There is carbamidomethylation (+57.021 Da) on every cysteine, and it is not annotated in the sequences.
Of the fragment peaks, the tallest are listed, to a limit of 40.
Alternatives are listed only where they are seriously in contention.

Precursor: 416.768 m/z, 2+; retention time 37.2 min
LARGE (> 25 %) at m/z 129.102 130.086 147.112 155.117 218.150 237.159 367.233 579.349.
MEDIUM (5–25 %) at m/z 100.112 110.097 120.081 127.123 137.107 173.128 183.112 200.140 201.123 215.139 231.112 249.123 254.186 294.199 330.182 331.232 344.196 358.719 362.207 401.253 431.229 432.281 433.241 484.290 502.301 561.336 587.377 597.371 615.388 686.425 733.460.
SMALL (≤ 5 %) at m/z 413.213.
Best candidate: no reliable match

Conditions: The analysed material came from Homo sapiens. Conditions of this sample: treatment: untreated. enzyme=trypsin. Fragmentation by HCD; spectra measured on Orbitrap Exploris 240.